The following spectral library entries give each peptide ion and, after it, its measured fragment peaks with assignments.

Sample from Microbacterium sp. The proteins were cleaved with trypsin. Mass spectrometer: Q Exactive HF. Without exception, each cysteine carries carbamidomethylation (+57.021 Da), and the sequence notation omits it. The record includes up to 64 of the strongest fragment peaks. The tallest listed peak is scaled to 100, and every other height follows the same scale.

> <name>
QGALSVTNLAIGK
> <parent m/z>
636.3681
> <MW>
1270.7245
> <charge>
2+
idx;m/e;RelativeIntensity (%);label
1;204.134;100;y2
2;129.103;79;y1-H2O
3;902.527;76;y9
4;257.125;76;b3
5;317.219;60;y3
6;716.428;50;y7
7;186.088;49;b2
8;937.514;28;b10-H2O
9;325.188;28;
10;388.256;26;y4
11;101.072;24;a1
12;1015.586;23;
13;201.122;23;int LS
14;147.113;22;y1
15;186.123;19;y2-H2O
16;110.072;17;
17;136.076;16;
18;214.176;16;
19;130.087;16;y1-NH3
20;867.433;16;
21;440.213;14;b5-NH3
Probability correct: 0.99